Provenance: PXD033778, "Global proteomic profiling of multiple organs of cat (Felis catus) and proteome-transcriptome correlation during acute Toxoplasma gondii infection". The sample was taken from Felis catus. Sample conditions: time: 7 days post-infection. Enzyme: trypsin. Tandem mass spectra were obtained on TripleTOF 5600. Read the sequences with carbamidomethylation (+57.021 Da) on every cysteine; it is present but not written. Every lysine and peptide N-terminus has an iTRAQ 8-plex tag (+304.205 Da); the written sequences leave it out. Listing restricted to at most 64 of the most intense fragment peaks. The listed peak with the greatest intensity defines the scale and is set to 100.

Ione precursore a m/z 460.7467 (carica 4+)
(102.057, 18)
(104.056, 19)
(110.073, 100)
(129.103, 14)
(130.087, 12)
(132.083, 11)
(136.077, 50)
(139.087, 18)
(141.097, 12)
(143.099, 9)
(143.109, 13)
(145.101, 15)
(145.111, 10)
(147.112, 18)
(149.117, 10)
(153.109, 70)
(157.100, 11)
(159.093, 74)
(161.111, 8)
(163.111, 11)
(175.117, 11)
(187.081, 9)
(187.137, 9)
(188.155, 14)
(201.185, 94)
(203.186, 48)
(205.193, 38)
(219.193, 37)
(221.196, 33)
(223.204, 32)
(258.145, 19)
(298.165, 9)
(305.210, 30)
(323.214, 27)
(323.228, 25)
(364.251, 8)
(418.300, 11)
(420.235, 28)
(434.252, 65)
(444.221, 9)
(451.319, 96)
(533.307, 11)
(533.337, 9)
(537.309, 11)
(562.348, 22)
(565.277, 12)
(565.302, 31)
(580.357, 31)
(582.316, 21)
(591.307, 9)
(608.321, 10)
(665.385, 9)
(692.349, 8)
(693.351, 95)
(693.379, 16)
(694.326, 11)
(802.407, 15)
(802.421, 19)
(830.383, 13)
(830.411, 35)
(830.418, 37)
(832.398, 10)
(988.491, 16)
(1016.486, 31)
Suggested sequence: EMQHWIMEK (confidence 99%)
Monoisotopic mass: 1838.9633 Da
Protein: 45 kDa calcium-binding protein (SDF4, A0ABI7Z9B6)
Location: 132-140
Species: Felis catus
Order not shown by the fragments: I6-M7
Fragment ions:
* 110.073 = H immonium
* 451.319 = y1
* 693.351 = b3
* 159.093 = W immonium
* 434.252 = b1
* 830.411 = b4
* 580.357 = y2
* 565.302 = b2
* 1016.486 = b5
* 305.210 = tag ion
* 562.348 = y2-H2O
* 988.491 = a5
* 693.379 = y3-H2O